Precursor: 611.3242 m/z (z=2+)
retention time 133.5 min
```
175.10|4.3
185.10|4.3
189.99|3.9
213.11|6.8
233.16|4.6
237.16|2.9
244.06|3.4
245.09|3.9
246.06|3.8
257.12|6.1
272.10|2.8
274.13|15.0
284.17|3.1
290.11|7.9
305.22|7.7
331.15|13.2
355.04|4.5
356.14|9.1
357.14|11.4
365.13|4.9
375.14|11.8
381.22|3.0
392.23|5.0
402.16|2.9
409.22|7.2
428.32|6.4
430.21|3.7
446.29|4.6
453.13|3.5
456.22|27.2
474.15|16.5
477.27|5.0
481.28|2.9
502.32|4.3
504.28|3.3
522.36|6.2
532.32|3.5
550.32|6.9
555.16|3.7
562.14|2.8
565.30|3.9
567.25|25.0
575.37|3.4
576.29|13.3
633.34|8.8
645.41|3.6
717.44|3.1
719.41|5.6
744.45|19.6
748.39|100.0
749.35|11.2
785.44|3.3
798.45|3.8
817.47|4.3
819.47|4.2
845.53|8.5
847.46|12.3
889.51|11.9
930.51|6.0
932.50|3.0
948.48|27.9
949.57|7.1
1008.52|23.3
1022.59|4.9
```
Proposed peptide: LC[+57.0215]TVPELFSR (high, 99%)
Mods: carbamidomethylation on C2 | Calculated mass: 1220.6223 Da | Mass error: +9.4 ppm | Share of listed intensity explained: 52% | Bonds covered: 6 of 9 | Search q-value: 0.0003 | Protein: Domain found in IF2B/IF5 family protein (CGC20_2380, A0A3Q8IE42) | Location: 271-280 | Species: Leishmania donovani | Order taken from the database: L1-C2, P5-E6, F8-S9
Annotated peaks:
```
175.10|4.3 = y1
185.10|4.3 = ?
189.99|3.9 = ?
213.11|6.8 = ?
233.16|4.6 = ?
237.16|2.9 = ?
244.06|3.4 = y2-H2O
245.09|3.9 = y2-NH3
246.06|3.8 = ?
257.12|6.1 = ?
272.10|2.8 = ?
274.13|15.0 = b2
284.17|3.1 = ?
290.11|7.9 = ?
305.22|7.7 = ?
331.15|13.2 = ?
355.04|4.5 = ?
356.14|9.1 = ?
357.14|11.4 = b3-H2O
365.13|4.9 = ?
375.14|11.8 = b3
381.22|3.0 = ?
392.23|5.0 = y3-NH3
402.16|2.9 = ?
409.22|7.2 = y3
428.32|6.4 = ?
430.21|3.7 = ?
446.29|4.6 = a4
453.13|3.5 = ?
456.22|27.2 = b4-H2O
474.15|16.5 = b4
477.27|5.0 = ?
481.28|2.9 = ?
502.32|4.3 = ?
504.28|3.3 = y4-H2O
522.36|6.2 = y4
532.32|3.5 = ?
550.32|6.9 = ?
555.16|3.7 = ?
562.14|2.8 = ?
565.30|3.9 = ?
567.25|25.0 = ?
575.37|3.4 = ?
576.29|13.3 = ?
633.34|8.8 = y5-H2O
645.41|3.6 = ?
717.44|3.1 = ?
719.41|5.6 = ?
744.45|19.6 = ?
748.39|100.0 = y6
749.35|11.2 = y6 13C
785.44|3.3 = a7
798.45|3.8 = ?
817.47|4.3 = ?
819.47|4.2 = ?
845.53|8.5 = ?
847.46|12.3 = y7
889.51|11.9 = ?
930.51|6.0 = y8-H2O
932.50|3.0 = a8
948.48|27.9 = y8
949.57|7.1 = y8 13C
1008.52|23.3 = ?
1022.59|4.9 = ?
```

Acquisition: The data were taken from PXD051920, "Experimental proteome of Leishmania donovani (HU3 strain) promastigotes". The sample was taken from Leishmania donovani. Sample conditions: strain: HU3; material: promastigote cells; time: mid-logarithmic growth phase; medium: RPMI with 10% fetal bovine serum and hemin. The digest was prepared with trypsin. The experiment used LTQ Orbitrap Velos as its mass spectrometer. Fragments were measured at unit resolution, so match them within 0.5 m/z.